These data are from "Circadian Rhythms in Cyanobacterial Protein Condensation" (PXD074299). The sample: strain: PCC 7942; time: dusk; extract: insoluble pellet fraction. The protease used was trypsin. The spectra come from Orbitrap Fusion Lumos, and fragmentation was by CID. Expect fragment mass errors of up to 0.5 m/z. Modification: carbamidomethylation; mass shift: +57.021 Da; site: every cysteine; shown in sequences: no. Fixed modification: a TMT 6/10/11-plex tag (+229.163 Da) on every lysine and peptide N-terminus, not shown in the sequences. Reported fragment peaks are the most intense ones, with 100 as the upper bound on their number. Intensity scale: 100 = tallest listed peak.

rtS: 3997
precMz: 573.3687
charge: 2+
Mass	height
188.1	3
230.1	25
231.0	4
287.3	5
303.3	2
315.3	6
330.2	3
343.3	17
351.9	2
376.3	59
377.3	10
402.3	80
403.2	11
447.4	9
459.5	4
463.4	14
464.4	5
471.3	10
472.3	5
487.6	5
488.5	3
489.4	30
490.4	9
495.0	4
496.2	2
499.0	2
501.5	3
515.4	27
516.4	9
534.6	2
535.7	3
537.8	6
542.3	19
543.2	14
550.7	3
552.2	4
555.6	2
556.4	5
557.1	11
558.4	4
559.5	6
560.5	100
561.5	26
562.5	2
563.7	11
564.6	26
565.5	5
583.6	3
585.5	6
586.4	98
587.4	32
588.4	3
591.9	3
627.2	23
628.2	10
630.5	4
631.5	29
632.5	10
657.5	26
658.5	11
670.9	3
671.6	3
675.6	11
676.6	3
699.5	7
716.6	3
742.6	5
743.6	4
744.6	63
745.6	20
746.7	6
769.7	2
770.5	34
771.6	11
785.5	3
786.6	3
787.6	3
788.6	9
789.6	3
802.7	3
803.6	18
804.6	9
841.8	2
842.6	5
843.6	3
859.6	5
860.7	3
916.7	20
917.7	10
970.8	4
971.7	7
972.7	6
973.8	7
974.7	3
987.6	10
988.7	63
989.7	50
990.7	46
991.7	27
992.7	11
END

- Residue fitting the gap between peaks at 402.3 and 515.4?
  Measured gap 113.1 versus residue mass 113.1: a match to leucine or isoleucine (L/I).

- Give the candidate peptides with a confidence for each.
  GDLAALK (99%)

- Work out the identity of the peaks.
  560.5 y(3); 586.4 b(4); 402.3 b(2); 744.6 y(5); 376.3 y(1); 770.5 b(6); 587.4 b(4) isotope; 489.4 y(2); 631.5 y(4); 515.4 b(3); 564.6 precursor-H2O^2; 561.5 y(3) isotope; 657.5 b(5); 745.6 y(5) isotope; 771.6 b(6) isotope; 403.2 b(2) isotope; 658.5 b(5) isotope; 632.5 y(4) isotope; 377.3 y(1) isotope; 516.4 b(3) isotope; 490.4 y(2) isotope; 287.3 b(1); 859.6 y(6); 558.4 a(4); 860.7 y(6) isotope

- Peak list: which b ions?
  b1, b2, b3, b4, b5 and b6.

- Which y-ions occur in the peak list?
  y1, y2, y3, y4, y5 and y6.

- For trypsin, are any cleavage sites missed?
  None were missed.